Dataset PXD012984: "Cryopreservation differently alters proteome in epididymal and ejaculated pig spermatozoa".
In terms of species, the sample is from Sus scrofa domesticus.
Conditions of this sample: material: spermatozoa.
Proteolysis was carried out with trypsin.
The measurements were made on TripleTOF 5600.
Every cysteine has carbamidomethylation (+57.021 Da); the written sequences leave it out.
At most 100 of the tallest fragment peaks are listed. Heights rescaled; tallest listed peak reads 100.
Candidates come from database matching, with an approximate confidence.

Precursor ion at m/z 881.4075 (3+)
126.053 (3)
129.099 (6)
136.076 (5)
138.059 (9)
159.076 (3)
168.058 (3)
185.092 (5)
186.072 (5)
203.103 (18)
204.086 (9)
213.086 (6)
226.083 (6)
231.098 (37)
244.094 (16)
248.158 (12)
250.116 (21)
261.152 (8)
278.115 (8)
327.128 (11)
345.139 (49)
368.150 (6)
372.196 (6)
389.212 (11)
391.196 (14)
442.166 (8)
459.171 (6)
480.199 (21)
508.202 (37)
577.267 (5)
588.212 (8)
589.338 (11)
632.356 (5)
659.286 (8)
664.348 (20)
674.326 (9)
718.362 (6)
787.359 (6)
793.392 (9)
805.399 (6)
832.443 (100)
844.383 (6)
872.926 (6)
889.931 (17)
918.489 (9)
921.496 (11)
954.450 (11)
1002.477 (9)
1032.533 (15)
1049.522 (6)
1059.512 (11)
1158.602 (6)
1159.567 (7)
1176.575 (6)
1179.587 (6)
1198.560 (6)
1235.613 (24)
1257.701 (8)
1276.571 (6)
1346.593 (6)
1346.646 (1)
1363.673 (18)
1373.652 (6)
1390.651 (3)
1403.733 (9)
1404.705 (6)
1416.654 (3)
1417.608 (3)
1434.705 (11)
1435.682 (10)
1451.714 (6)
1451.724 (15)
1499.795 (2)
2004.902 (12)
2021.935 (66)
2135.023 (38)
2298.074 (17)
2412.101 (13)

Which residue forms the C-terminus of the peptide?
Lysine, symbol K.

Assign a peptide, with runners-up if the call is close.
TENYINENTEAQGEQKESSELTK
Chance of being right: 99%

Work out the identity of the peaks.
- y2, 248.158
- y6, 664.348
- y7, 793.392
- y8, 921.496
- y11, 1235.613
- y12, 1363.673
- y13, 1434.705
- y16++, 889.931
- y17++, 954.450
- y18, 2021.935
- y19, 2135.023
- y20, 2298.074
- y21, 2412.101
- b2, 231.098
- b3, 345.139
- b4, 508.202
- y9-NH3, 1032.533
- y12-NH3, 1346.646
- y18-NH3, 2004.902
- y18-H2O++, 1002.477
- y19-NH3++, 1059.512
- b2-H2O, 213.086
- b3-H2O, 327.128
- a2, 203.103
- int. EN-H2O, 226.083
- int. EN, 244.094
- int. NY, 278.115
- int. NYI, 391.196
- Y immonium, 136.076

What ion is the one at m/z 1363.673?
The peak at m/z 1363.673 is the ion y12, which here means the last 12 residues (QGEQKESSELTK), charge 1+.

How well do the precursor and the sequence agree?
The m/z should be 881.4070 in theory, so the error is +0.6 ppm.

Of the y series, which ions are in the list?
y2, y6, y7, y8, y11, y12, y13, y16, y17, y18, y19, y20 and y21.

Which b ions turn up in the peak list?
b2, b3 and b4.